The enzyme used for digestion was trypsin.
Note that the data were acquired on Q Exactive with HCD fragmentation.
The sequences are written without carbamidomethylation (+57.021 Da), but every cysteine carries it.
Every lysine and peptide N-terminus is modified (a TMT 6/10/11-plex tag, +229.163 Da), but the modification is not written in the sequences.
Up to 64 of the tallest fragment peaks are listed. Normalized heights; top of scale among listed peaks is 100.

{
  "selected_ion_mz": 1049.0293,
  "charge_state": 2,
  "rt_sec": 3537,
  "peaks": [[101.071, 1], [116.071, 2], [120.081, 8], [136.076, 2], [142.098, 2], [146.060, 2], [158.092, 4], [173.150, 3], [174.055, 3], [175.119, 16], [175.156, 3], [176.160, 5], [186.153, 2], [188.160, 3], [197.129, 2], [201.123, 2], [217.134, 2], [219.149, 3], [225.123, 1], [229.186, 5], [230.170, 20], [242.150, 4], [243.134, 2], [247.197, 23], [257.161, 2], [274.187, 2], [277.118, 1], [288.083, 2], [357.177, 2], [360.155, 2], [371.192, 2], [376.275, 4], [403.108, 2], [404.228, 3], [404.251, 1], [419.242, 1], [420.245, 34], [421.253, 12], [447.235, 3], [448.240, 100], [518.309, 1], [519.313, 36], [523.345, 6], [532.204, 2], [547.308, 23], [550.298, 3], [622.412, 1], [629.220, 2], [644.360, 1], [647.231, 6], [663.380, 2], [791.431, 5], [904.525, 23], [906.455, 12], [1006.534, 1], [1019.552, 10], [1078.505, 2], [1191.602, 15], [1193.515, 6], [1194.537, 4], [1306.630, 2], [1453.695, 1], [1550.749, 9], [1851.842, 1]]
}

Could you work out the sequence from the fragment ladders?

Taking the precursor at m/z 1049.0293 with its charge of 2+, we get a neutral mass of 2096.044 Da.

The y ladder begins at 19.018 (water plus a proton) and is read from the C-terminus:
y1 175.119: +156.101 = R
y2 274.187: +99.068 = V
y3 421.253: +147.066 = F
y4 550.298: +129.045 = E
y5 663.380: +113.082 = L/I
y7 904.525: +241.145 = perhaps L/I + Q (order unknown)
y8 1019.552: +115.027 = D
y10 1191.602: +172.050 = perhaps D + G (order unknown)
y12 1453.695: +262.093 = perhaps D + F, or M + M (order unknown)
y13 1550.749: +97.054 = P
Whole peptide (MH+) minus the last y ion: 546.30 = perhaps M + W, after taking off the terminal +229.16 (order unknown)

b ladder as read from the N-terminus, with a proton (1.007) as the base:
b? 448.240: +447.233 = perhaps A + M(+15.99), or M + S, after taking off the terminal +229.16 (order unknown)
b? 547.308: +99.068 = V
b? 644.360: +97.052 = P
b? 791.431: +147.071 = F
b? 906.455: +115.024 = D
b? 1078.505: +172.050 = perhaps D + G (order unknown)

The steps fix <447.233>VPFD<172.050>D<241.145>LEFVR, where a mass stands for residues that they leave open. L is written for L/I.

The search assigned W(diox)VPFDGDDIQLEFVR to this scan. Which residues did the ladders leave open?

- (tmt)-W(diox): calculated 447.232, observed 447.233
- GD: calculated 172.048, observed 172.050
- IQ: calculated 241.143, observed 241.145
Calculated mass 2096.042 Da; observed 2096.044 Da.

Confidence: high
Peaks accounted for: y1 at 175.119; y2 at 274.187; y3 at 421.253; y4 at 550.298; y5 at 663.380; y7 at 904.525; y8 at 1019.552; y10 at 1191.602; y12 at 1453.695; y13 at 1550.749; b1 at 448.240; b2 at 547.308; b3 at 644.360; b4 at 791.431; b5 at 906.455; b7 at 1078.505; y1-NH3 at 158.092; y2-NH3 at 257.161; y3-NH3 at 404.228; a1 at 420.245; a2 at 519.313; int. VP at 197.129; int. LE-H2O at 225.123; int. IQ at 242.150; int. LE at 243.134; int. EF at 277.118; int. DGD at 288.083; int. DIQ at 357.177; int. PFD at 360.155; int. QLE at 371.192; int. DGDD at 403.108; int. PFDGD at 532.204; int. PFDGDD at 647.231; imm Q at 101.071; imm F at 120.081; tag ion at 230.170